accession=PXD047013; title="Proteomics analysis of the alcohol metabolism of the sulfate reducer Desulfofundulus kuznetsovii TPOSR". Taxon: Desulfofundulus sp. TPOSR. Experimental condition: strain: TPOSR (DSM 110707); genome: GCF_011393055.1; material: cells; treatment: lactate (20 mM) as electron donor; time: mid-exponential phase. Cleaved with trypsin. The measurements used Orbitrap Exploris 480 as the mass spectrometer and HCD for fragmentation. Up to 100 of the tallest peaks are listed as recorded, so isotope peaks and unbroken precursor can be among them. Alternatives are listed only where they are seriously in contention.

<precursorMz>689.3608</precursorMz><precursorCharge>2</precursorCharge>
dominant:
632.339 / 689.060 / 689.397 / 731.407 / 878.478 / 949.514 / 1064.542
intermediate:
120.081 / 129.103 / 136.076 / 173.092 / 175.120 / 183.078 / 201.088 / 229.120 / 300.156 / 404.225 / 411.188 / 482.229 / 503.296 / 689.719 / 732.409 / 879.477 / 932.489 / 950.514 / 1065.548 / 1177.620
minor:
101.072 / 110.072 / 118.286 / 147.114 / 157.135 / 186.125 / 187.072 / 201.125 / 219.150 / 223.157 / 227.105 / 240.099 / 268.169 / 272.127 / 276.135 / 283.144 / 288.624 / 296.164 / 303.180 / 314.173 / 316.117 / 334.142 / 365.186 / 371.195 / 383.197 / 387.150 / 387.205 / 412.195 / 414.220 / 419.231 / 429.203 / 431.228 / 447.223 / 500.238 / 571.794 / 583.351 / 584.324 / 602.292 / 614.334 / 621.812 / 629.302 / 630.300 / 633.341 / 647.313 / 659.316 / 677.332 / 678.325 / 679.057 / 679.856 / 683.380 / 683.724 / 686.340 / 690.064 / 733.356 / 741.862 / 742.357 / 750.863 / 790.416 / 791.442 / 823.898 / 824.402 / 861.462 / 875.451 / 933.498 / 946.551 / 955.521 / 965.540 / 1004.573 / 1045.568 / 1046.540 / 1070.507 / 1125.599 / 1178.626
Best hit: EALDAFVEVTQR, probability 99%
Modifications: none
Molecular formula: C60H96N16O21
Cleavages seen: 10 of 11
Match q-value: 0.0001
Measured neutral mass: 1376.707 Da
Peaks accounted for: 101.07 imm Q, 120.08 imm F, 173.09 a2, 175.12 y1, 183.08 b2-H2O, 187.07 internal DA, 201.09 b2, 201.13 internal VT, 229.12 internal LD, 296.16 b3-H2O, 300.16 internal ALD, 303.18 y2, 314.17 b3, 334.14 internal DAF, 371.20 internal ALDA, 404.23 y3, 411.19 b4-H2O, 412.20 b4-H2O 13C, 429.20 b4, 431.23 y7-NH3²⁺, 447.22 internal LDAF, 482.23 b5-H2O, 500.24 b5, 503.30 y4, 614.33 y5-H2O, 629.30 b6-H2O, 632.34 y5, 633.34 y5 13C, 647.31 b6, 731.41 y6, 732.41 y6 13C, 878.48 y7, 879.48 y7 13C, 932.49 y8-NH3, 933.50 y8-NH3 13C, 949.51 y8, 950.51 y8 13C, 1046.54 y9-H2O, 1064.54 y9, 1065.55 y9 13C, 1177.62 y10, 1178.63 y10 13C